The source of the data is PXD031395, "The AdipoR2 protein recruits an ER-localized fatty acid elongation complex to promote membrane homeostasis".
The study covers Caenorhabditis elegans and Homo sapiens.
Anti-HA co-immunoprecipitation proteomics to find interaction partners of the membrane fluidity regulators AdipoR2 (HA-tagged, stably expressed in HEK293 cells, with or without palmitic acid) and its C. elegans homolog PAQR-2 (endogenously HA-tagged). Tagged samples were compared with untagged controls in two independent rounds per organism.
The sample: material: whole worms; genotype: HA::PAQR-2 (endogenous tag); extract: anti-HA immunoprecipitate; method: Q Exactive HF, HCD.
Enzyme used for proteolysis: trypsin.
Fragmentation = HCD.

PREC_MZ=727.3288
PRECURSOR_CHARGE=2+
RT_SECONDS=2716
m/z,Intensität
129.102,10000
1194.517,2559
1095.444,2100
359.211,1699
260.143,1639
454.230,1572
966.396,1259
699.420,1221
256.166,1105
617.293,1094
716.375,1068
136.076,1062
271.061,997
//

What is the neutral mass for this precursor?
1452.643 Da = 2 × (m/z − 1.00728).

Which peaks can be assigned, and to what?
129.10 is y1-H2O+; 1194.52 is y10+; 1095.44 is y9+; 359.21 is b3+; 260.14 is b2+; 454.23 is y4+; 617.29 is y5+; 136.08 is Y immonium

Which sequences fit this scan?
MKVETC(mmts)VYSGYK, confident